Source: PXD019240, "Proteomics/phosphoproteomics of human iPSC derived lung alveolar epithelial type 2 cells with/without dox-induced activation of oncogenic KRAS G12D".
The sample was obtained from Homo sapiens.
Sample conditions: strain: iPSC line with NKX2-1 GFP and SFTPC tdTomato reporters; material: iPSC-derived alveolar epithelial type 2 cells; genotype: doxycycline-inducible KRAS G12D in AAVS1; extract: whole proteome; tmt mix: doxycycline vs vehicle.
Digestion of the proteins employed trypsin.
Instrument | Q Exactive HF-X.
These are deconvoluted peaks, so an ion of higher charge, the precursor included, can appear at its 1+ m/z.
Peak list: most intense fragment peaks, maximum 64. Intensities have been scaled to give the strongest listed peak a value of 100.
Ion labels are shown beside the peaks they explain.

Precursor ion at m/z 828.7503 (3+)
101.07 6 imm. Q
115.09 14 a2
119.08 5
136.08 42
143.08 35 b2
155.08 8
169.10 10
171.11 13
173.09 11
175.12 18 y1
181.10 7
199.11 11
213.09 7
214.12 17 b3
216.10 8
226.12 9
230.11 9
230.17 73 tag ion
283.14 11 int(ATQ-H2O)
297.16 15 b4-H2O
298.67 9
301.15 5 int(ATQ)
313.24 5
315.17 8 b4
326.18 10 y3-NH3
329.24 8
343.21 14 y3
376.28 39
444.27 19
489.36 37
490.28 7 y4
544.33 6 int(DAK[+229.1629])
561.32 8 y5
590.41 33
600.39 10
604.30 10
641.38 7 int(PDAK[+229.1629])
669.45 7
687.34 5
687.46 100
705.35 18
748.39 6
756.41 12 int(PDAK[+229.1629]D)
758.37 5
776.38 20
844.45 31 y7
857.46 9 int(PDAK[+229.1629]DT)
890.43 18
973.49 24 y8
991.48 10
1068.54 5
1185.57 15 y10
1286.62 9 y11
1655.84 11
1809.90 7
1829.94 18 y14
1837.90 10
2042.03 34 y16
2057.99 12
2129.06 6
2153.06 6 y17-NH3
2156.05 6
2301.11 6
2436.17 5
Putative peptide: AAATQPDAK[+229.1629]DTPDEPWAFPAR
Assignment confidence: very strong
Next best: none close
PTMs: a TMT 6/10/11-plex tag on K9
Molecular formula: C108[13C]4H167N28[15N]O35
Calculated monoisotopic mass: 2483.2284 Da
Matched intensity: 42%
Backbone bonds with an ion: 13 of 20
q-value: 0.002
Protein: Staphylococcal nuclease domain-containing protein 1 (SND1, Q7KZF4)
Protein positions: 63-83
Species: Homo sapiens
Precursor neutral mass: 2483.229 Da